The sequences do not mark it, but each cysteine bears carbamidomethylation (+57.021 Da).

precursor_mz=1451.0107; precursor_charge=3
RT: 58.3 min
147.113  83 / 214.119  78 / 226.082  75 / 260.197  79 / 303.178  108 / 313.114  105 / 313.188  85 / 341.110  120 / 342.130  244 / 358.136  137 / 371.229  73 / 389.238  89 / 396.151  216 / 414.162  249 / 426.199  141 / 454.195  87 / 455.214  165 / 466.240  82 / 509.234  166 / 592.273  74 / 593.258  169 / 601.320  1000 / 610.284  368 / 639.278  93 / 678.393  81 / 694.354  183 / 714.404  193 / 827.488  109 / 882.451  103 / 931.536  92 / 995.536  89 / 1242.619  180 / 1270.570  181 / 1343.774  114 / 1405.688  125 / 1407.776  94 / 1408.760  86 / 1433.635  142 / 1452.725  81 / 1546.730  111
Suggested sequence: QNDIQGYGEPEHGNWITGISFIDNM(ox)LYGDQDLLPDELK
Estimated confidence: tentative
Runners-up: none
Observed mass: 4350.010 Da
Matched peaks: y1 147.113, y2 260.197, y3 389.238, y5 601.320, y6 714.404, y7 827.488, y11 1242.619, y12 1405.688, b3 358.136, y3-H2O 371.229, b2-NH3 226.082, b3-NH3 341.110, b4-NH3 454.195, b6-NH3 639.278, int(PDE) 342.130, int(LPDE) 455.214

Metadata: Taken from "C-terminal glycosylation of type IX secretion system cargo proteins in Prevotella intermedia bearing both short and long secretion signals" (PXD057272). The analysed material came from Prevotella intermedia ATCC 25611 = DSM 20706. Sample details: strain: ATCC 25611; medium: brain-heart infusion and tryptic soy broth with hemin, vitamin K and cysteine; time: 24 h growth. Proteolysis: trypsin. Spectra were acquired on Orbitrap Fusion Lumos.